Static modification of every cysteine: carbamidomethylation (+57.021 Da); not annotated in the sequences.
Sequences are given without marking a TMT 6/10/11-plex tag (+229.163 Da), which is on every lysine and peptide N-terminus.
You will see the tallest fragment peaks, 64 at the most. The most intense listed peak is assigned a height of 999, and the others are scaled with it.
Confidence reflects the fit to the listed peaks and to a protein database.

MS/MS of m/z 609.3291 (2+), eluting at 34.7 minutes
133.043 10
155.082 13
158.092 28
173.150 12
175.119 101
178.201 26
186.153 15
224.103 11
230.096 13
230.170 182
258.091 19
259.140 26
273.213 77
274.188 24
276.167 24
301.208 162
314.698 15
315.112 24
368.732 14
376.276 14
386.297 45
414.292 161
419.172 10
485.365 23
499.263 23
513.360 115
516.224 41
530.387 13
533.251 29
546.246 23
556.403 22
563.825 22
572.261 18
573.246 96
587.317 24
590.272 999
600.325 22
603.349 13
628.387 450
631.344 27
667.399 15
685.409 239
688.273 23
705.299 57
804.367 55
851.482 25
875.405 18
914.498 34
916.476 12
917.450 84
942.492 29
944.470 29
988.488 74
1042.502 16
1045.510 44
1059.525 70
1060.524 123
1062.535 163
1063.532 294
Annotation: y1 (175.119), y2 (276.167), y4 (533.251), y5 (590.272), y6 (705.299), y7 (804.367), y8 (917.450), b1 (301.208), b2 (414.292), b3 (513.360), b4 (628.387), b5 (685.409), b7 (942.492), y1-NH3 (158.092), y2-NH3 (259.140), y3-NH3 (419.172), y4-NH3 (516.224), y5-H2O (572.261), y5-NH3 (573.246), y6-NH3 (688.273), b5-H2O (667.399), a1 (273.213), a2 (386.297), a3 (485.365), a7 (914.498), precursor-H2O++ (600.325), GP internal (155.082), PC-CO internal (230.096), PC internal (258.091), GPC internal (315.112), imm C(cam) (133.043), whole tag (230.170)
Match: ALVDGPCTR
Conf.: confident
PTMs: only the fixed ones; Formula: C48[13C]4H89N14[15N]O16S; Mass error: -0.0 ppm; Share of listed intensity explained: 73%; Backbone bonds with an ion: 7 of 8; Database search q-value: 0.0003; Precursor neutral mass: 1216.644 Da

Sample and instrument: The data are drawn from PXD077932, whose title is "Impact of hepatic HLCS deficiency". organism=Mus musculus. Experimental condition: run type: fraction series; material: liver; genotype: Hlcs floxed; time: 24 h fasted; tmt mix: eGFP-injected control and iCre-injected Hlcs liver knockout; fraction: 16. The peptides come from proteins digested with trypsin. Spectra were acquired by HCD fragmentation; the instrument was Orbitrap Fusion Lumos.